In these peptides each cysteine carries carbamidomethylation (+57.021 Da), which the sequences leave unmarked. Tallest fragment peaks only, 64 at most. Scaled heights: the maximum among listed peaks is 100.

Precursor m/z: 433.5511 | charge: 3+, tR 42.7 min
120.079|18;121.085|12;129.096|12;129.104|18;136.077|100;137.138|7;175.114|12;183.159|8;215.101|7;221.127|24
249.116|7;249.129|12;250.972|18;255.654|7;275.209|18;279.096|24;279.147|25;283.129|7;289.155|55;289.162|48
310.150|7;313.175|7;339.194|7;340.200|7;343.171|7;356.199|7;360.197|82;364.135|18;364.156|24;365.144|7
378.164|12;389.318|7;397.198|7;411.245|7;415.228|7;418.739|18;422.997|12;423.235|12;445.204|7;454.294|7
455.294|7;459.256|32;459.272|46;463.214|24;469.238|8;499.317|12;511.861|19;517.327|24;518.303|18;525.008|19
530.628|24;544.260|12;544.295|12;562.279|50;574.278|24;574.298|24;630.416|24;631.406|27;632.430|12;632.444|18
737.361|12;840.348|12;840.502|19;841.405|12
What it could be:
#1 TFDVVYDVAGGR | 0.99
Chemical formula: C58H87N15O19; Share of listed intensity explained: 51%; Bonds covered: 9 of 11; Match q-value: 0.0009; Neutral mass: 1297.631 Da; Residues whose order the peaks leave open: T1-F2
Assignments:
175.114  y(1)
289.162  y(3)
360.197  y(4)
459.272  y(5)
574.298  y(6)
737.361  y(7)
249.129  b(2)
364.156  b(3)
463.214  b(4)
562.279  b(5)
840.348  b(7)
343.171  y(4)-NH3
279.147  y(6)-NH3++
459.256  y(9)-H2O++
445.204  b(4)-H2O
544.260  b(5)-H2O
221.127  a(2)
215.101  DV internal
279.096  YD internal
378.164  VYD internal
120.079  immonium F
136.077  immonium Y

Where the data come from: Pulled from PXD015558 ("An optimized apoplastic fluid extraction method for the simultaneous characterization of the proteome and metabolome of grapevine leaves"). The analysed material came from Vitis vinifera. Digestion of the proteins employed trypsin. Source instrument: TripleTOF 6600.